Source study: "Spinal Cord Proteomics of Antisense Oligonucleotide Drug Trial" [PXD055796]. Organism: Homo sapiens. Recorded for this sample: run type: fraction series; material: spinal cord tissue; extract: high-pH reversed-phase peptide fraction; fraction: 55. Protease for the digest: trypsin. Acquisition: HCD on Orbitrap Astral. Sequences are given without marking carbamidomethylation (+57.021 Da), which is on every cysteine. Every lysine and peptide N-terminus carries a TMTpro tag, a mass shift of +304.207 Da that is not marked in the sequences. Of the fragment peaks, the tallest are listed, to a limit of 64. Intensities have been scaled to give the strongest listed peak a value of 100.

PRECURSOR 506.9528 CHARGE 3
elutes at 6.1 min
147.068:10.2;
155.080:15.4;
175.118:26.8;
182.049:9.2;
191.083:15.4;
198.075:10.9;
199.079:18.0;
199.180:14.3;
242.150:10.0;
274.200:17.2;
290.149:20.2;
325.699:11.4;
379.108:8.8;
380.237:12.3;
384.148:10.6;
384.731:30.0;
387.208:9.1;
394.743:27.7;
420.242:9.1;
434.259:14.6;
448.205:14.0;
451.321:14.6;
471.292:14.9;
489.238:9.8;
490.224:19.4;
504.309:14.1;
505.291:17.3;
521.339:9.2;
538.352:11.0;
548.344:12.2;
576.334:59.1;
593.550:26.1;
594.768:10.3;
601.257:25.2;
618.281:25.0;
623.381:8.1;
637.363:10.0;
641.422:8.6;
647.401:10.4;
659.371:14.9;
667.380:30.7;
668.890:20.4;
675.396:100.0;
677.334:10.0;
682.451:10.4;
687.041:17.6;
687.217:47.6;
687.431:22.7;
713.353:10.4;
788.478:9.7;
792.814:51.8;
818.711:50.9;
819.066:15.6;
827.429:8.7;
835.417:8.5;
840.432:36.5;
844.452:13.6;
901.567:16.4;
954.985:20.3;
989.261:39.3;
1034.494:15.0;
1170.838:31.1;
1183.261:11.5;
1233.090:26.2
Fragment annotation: 175.118 y1 +R, 290.149 y2 +D, 490.224 y4 +AE, 618.281 y5 +Q, 844.452 y7 +LL, 434.259 b1 +E, 505.291 b2 +A, 576.334 b3 +A, 675.396 b4 +V, 788.478 b5 +L, 901.567 b6 +L, 601.257 y5-NH3, 713.353 y6-H2O, 827.429 y7-NH3, 548.344 a3, 647.401 a4, 242.150 internal AAV
Interpretation: EAAVLLQAEDR
Reliability: confident, 99%
Not ruled out: none found
Formula: C59[13C]7H112N16[15N]2O22; Theoretical neutral mass: 1517.8374 Da; Share of listed intensity explained: 32%; Cleavages seen: 9 of 10; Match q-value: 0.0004; Order not shown by the fragments: A8-E9